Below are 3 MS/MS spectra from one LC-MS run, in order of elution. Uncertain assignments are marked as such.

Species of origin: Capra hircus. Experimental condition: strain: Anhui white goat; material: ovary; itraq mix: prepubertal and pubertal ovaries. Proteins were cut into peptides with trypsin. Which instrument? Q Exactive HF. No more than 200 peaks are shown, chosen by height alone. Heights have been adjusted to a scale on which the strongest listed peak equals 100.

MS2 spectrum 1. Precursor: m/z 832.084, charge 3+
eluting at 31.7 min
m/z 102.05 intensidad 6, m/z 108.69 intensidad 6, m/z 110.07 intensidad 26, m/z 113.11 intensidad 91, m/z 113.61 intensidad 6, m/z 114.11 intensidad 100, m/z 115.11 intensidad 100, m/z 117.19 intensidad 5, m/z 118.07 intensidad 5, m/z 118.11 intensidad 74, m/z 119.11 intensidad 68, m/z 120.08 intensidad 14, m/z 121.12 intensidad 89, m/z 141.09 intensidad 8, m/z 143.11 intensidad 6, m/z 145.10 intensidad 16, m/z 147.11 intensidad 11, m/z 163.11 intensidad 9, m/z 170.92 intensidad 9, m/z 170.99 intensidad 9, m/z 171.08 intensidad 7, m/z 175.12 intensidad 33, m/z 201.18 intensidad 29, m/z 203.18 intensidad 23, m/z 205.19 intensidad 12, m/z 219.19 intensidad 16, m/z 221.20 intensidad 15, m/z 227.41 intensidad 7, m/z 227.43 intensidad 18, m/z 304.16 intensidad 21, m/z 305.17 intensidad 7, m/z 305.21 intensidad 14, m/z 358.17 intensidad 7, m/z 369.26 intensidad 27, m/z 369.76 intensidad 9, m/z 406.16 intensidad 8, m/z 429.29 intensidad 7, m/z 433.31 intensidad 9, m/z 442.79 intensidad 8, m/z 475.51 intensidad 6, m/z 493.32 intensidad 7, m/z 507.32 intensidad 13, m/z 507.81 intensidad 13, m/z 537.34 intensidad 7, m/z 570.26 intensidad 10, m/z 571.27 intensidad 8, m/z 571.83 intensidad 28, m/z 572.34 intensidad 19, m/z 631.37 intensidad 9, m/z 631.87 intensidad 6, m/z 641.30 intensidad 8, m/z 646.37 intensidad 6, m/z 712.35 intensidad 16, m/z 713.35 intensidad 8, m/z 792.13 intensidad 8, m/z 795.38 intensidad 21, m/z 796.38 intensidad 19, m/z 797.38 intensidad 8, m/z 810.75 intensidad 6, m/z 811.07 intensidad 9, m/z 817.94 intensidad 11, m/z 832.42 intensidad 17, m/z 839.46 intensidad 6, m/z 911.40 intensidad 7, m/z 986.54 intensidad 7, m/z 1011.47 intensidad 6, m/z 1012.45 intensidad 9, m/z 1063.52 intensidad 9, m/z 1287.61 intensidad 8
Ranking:
- [+304.2054]-K[+304.2054]FEEFQTDM[+15.9949]AAHEER via the M+2 peak (confidence 98%)
Ions assigned: [(102.05, "immonium E"), (110.07, "immonium H"), (113.11, "tag reporter"), (114.11, "tag reporter"), (115.11, "tag reporter"), (118.11, "tag reporter"), (119.11, "tag reporter"), (121.12, "tag reporter"), (175.12, "y1"), (304.16, "y2"), (305.17, "y2 M+1"), (305.21, "cleaved tag"), (369.26, "b1++"), (369.76, "b1++ M+1"), (442.79, "b2++"), (507.32, "b3++"), (507.81, "b3++ M+1"), (570.26, "y4"), (571.83, "b4++"), (572.34, "b4++ M+1"), (641.30, "y5"), (712.35, "y6"), (713.35, "y6 M+1")]

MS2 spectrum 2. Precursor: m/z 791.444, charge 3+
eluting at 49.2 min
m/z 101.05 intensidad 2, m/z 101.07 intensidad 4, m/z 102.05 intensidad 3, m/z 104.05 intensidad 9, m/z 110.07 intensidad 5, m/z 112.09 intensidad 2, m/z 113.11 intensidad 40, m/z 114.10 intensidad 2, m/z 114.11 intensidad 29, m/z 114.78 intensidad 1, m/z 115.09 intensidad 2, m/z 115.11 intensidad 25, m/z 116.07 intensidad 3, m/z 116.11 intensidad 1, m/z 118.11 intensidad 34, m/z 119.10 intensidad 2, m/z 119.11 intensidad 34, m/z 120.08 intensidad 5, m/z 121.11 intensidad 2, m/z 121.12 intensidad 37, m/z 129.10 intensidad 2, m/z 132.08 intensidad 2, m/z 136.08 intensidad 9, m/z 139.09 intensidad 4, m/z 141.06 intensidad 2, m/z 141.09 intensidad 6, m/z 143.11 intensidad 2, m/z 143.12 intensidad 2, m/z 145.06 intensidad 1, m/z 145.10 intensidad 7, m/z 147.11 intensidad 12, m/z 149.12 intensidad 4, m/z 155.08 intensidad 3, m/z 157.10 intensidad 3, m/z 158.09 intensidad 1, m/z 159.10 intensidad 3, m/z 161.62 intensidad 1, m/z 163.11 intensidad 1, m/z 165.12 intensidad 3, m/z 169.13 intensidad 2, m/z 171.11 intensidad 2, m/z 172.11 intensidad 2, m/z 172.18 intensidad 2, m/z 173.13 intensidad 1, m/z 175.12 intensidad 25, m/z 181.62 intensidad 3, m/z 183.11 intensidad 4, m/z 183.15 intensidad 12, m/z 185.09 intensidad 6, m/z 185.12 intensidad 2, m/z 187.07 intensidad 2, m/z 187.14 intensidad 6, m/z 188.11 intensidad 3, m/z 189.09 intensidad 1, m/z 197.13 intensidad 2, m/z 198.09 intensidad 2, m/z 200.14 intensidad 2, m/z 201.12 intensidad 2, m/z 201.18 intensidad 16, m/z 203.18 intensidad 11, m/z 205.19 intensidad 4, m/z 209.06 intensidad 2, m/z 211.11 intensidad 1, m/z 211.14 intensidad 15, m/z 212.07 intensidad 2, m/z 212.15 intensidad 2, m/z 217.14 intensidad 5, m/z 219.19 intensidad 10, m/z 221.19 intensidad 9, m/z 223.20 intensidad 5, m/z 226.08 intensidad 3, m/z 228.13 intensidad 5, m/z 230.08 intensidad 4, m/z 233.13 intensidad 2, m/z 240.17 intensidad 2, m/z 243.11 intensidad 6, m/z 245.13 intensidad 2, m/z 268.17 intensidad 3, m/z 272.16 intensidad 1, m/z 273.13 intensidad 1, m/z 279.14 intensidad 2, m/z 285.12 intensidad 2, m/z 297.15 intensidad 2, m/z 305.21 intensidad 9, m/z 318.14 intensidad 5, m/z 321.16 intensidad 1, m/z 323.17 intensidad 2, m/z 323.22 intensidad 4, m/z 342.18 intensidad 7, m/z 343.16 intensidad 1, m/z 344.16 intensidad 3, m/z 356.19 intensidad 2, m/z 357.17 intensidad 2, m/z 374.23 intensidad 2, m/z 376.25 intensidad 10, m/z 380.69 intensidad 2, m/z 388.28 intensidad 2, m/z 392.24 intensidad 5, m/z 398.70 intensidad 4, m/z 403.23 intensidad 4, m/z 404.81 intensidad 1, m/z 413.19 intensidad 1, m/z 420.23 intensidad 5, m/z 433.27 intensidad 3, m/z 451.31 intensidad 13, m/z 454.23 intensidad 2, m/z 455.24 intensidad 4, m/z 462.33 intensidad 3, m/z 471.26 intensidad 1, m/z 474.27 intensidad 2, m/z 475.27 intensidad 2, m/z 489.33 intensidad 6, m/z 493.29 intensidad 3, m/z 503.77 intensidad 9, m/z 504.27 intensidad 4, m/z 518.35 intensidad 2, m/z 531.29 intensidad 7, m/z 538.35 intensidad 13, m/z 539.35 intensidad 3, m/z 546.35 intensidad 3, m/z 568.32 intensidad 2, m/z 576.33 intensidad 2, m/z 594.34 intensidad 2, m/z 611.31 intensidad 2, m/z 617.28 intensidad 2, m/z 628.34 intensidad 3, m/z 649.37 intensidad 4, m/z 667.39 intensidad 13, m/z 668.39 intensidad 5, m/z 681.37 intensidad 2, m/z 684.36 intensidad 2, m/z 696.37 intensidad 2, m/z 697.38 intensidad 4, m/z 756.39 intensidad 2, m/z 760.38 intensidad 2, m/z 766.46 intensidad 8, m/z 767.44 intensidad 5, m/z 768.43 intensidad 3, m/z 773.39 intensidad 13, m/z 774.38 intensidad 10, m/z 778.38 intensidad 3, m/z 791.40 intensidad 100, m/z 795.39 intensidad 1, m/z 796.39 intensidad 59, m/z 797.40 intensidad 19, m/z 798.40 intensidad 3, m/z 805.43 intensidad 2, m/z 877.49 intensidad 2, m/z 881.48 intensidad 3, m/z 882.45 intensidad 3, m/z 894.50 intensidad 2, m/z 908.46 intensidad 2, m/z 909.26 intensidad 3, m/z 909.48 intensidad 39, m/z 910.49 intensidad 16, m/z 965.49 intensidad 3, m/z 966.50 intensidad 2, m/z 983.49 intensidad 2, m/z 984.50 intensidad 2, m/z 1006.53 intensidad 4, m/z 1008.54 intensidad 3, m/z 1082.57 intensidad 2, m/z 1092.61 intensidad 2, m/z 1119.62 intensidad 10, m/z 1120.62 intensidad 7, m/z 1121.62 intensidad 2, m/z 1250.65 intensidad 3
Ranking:
- [+304.2054]-STTSDIPLMLNQVESK[+304.2054] via the M+1 peak (confidence 85%)
- other (confidence 15%)
Ions assigned: [(101.07, "immonium Q"), (102.05, "immonium E"), (104.05, "immonium M"), (113.11, "tag reporter"), (114.10, "tag reporter"), (114.11, "tag reporter"), (115.11, "tag reporter"), (116.11, "tag reporter"), (118.11, "tag reporter"), (119.10, "tag reporter"), (119.11, "tag reporter"), (121.11, "tag reporter"), (121.12, "tag reporter"), (305.21, "cleaved tag"), (342.18, "int PLM"), (356.19, "int LNQ"), (357.17, "int QVE"), (392.24, "b1"), (451.31, "y1"), (493.29, "b2"), (538.35, "y2"), (539.35, "y2 M+1"), (576.33, "b3-H2O"), (594.34, "b3"), (649.37, "y3-H2O"), (667.39, "y3"), (681.37, "b4"), (766.46, "y4"), (778.38, "b5-H2O"), (796.39, "b5"), (797.40, "b5 M+1"), (798.40, "b5 M+2"), (877.49, "y5-NH3"), (881.48, "a6"), (894.50, "y5"), (909.48, "b6"), (910.49, "b6 M+1"), (1006.53, "b7"), (1008.54, "y6"), (1119.62, "b8"), (1120.62, "b8 M+1"), (1121.62, "b8 M+2"), (1250.65, "b9")]

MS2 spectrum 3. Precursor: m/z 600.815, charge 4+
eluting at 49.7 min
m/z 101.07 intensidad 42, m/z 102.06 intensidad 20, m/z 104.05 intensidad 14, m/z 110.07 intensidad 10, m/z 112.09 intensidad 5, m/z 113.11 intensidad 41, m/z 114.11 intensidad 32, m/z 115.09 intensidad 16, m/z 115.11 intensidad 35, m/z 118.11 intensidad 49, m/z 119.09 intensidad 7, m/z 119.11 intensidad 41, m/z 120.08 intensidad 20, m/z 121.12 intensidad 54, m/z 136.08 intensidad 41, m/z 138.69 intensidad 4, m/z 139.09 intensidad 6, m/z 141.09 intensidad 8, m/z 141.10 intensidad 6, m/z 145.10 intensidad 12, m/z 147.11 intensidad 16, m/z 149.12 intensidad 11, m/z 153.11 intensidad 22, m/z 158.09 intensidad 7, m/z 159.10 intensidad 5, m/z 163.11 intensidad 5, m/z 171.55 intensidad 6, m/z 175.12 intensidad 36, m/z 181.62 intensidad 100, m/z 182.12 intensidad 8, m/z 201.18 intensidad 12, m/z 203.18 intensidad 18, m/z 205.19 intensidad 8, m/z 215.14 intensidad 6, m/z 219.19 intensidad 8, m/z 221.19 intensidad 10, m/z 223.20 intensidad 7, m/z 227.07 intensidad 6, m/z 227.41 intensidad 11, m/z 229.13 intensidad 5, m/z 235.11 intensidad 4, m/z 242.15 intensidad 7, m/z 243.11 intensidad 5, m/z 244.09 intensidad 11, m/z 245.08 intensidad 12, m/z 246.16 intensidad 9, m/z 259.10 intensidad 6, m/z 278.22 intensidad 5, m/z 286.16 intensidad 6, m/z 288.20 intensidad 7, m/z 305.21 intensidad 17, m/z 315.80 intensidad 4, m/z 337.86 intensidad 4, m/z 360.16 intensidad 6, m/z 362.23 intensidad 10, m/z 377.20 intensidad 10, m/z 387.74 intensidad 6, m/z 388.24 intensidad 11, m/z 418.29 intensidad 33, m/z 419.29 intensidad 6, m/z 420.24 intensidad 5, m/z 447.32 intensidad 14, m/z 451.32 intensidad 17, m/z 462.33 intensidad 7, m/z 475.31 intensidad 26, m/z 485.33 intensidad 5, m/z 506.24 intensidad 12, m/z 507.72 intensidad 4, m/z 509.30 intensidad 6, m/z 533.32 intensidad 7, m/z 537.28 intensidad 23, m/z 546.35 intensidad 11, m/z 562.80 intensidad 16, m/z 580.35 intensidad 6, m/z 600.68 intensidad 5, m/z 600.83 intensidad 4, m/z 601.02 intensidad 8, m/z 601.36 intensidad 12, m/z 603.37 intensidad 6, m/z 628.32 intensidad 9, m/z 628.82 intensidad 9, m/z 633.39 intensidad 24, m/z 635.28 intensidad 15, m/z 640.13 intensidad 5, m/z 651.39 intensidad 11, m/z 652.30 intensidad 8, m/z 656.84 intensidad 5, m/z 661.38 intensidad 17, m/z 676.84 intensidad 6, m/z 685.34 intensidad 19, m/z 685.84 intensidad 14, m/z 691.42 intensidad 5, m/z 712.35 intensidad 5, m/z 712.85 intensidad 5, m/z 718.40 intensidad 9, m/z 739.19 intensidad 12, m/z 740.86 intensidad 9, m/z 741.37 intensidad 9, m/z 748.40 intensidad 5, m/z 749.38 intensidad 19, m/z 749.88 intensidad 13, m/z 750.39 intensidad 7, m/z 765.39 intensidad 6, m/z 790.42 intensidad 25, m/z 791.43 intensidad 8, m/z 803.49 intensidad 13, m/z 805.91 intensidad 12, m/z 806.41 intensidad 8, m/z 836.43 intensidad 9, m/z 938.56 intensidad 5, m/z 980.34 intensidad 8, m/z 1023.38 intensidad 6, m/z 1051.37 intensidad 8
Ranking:
- [+304.2054]-LQDEIQNM[+57.0215]K[+304.2054]EEMAR (confidence 40%)
- [+304.2054]-LQDEIQNMK[+304.2054]E[+57.0215]EMAR (confidence 30%)
- other (confidence 30%)
The fragments leave the site open.
Ions assigned for the first candidate: [(101.07, "immonium Q"), (102.06, "immonium E"), (104.05, "immonium M"), (112.09, "immonium R-NH3"), (113.11, "tag reporter"), (114.11, "tag reporter"), (115.11, "tag reporter"), (118.11, "tag reporter"), (119.11, "tag reporter"), (121.12, "tag reporter"), (158.09, "y1-NH3"), (175.12, "y1"), (229.13, "y2-NH3"), (246.16, "y2"), (360.16, "y3-NH3"), (377.20, "y3"), (418.29, "b1"), (506.24, "y4"), (546.35, "b2"), (628.32, "y7++"), (628.82, "y7++ M+1"), (633.39, "a3"), (635.28, "y5"), (661.38, "b3"), (676.84, "y8-NH3++"), (685.34, "y8++"), (685.84, "y8++ M+1"), (740.86, "y9-NH3++"), (749.38, "y9++"), (790.42, "b4"), (791.43, "b4 M+1"), (805.91, "y10++"), (806.41, "y10++ M+1")]